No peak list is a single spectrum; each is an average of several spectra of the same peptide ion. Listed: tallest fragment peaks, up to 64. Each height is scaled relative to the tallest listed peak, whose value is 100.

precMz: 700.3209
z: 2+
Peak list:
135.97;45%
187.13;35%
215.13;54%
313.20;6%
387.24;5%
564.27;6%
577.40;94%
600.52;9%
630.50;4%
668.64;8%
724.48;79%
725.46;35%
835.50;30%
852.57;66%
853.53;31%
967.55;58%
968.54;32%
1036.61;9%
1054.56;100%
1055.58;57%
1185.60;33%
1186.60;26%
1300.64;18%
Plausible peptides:
1. VDMSDQFGMTLR: 99%
Modifications: none | Backbone bonds with an ion: 7 of 11 | From protein: 3-hydroxyindolin-2-one monooxygenase (CYP71C1, Q43250) | Position in protein: 506-517
What each peak is: 187.13 is a2 | 215.13 is b2 | 577.40 is y5 | 724.48 is y6 | 725.46 is y6 13C | 835.50 is y7-NH3 | 852.57 is y7 | 853.53 is y7 13C | 967.55 is y8 | 968.54 is y8 13C | 1036.61 is y9-H2O | 1054.56 is y9 | 1055.58 is y9 13C | 1185.60 is y10 | 1186.60 is y10 13C | 1300.64 is y11

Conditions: Taxonomy: Zea mays. Ion dissociation was performed by HCD. Fragment masses are of low resolution, good to about 0.5 m/z.